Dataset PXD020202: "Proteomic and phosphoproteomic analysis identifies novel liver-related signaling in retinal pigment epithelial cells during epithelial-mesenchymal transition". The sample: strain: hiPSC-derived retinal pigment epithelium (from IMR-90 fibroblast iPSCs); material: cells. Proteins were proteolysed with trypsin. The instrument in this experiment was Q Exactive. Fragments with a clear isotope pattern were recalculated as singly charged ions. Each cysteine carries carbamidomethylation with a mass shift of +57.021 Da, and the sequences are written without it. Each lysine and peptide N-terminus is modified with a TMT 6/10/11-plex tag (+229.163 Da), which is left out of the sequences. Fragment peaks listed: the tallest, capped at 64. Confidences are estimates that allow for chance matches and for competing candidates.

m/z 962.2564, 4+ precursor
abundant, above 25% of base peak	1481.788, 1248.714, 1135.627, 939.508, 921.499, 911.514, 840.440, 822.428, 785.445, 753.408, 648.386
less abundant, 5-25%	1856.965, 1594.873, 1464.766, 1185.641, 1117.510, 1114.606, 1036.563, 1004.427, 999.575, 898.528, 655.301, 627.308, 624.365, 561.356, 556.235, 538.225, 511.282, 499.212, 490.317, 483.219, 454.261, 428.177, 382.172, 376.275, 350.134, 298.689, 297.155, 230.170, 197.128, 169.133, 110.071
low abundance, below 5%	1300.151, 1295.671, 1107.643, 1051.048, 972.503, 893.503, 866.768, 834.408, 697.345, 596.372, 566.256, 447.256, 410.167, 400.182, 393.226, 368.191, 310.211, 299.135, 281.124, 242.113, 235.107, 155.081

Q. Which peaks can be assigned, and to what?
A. 110.07: H immonium | 155.08: int. PG | 169.13: int. VP-CO | 197.13: int. VP | 230.17: whole tag | 235.11: int. SF | 242.11: int. PGS | 297.16: int. PAQ | 299.14: int. PGSG | 310.21: int. PVL | 350.13: int. SFD | 368.19: int. PAQA | 376.28: y1+ | 393.23: y5++ | 428.18: int. PGSGE | 454.26: b2+ | 483.22: int. PAQAD | 490.32: y2+ | 499.21: int. PGSGEA | 511.28: b3+ | 561.36: y3+ | 596.37: a4+ | 624.37: b4+ | 648.39: y4+ | 753.41: b5+ | 785.45: y5+ | 822.43: b6-H2O+ | 840.44: b6+ | 866.77: y24+++ | 898.53: y6+ | 911.51: a7+ | 921.50: b7-H2O+ | 939.51: b7+ | 972.50: y16++ | 999.58: y7+ | 1036.56: b8+ | 1114.61: y8+ | 1135.63: b9+ | 1185.64: y9+ | 1248.71: b10+ | 1464.77: y12-NH3+ | 1481.79: y12+ | 1594.87: y13+ | 1856.97: y15+

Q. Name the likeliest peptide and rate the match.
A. SHGLESVPVLPGSGEAGVSFDLPAQADTLHSANK, confident

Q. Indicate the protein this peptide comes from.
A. WASH complex subunit 2A (WASHC2A, Q641Q2), residues 996 to 1029 (not unique: other genes encoding it, 1).